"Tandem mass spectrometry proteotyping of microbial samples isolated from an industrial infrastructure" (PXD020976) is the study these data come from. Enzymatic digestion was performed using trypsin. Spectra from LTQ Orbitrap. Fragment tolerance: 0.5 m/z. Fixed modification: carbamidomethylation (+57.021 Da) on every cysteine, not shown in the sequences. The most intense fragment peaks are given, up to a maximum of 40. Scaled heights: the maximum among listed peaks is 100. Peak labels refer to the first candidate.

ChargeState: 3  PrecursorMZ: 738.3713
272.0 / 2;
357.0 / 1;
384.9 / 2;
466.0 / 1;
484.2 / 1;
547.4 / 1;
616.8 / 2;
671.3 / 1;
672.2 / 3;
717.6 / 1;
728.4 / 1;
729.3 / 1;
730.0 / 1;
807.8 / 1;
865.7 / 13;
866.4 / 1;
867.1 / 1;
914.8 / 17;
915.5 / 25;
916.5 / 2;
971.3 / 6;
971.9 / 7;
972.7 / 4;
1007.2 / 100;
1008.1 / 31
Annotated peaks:
b4: 384.9
y16++: 865.7
y17++: 914.8
y18++: 971.9
y19++: 1007.2
Peptide: TVAIVDDATAYGKGLADEFEK [strong, 90%]
Chemical formula: C98H153N23O35
Share of listed intensity explained: 61%
Bond coverage: 4 of 20
Order not shown by the fragments: T1-V2, D6-K21